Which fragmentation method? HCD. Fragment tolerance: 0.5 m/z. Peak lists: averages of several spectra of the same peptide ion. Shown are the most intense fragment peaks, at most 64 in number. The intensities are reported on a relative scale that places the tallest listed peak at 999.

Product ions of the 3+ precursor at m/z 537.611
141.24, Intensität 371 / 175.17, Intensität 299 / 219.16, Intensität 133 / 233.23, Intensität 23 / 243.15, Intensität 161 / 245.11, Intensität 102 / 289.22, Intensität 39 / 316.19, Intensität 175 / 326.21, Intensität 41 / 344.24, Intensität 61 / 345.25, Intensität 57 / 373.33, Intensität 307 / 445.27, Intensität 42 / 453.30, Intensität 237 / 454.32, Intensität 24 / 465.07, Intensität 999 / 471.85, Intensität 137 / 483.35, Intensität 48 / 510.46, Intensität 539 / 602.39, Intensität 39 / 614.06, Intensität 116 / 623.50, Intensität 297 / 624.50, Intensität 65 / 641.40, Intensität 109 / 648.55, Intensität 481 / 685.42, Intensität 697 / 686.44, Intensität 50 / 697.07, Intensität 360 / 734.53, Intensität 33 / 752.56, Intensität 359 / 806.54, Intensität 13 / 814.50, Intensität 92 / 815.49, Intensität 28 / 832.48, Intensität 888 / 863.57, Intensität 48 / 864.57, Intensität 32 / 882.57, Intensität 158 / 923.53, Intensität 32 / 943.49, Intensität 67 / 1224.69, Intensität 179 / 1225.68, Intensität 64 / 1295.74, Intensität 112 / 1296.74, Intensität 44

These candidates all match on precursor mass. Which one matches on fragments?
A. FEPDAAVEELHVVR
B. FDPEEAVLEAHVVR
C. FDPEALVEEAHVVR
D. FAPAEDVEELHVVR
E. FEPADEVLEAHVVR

Chosen: D (FAPAEDVEELHVVR). For the b and y ions, the match counts are 5 for A, 3 for B, 3 for C, 11 for D and 4 for E.

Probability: 99%
Interpreted peaks: 175.17 = y1; 373.33 = y3; 510.46 = y4; 623.50 = y5; 752.56 = y6; 1224.69 = y10; 1295.74 = y11; 648.55 = y11++; 697.07 = y12++; 465.07 = y12+++; 219.16 = b2; 316.19 = b3; 734.53 = y6-H2O; 863.57 = y7-H2O; 624.50 = y5 isotope; 1225.68 = y10 isotope; 1296.74 = y11 isotope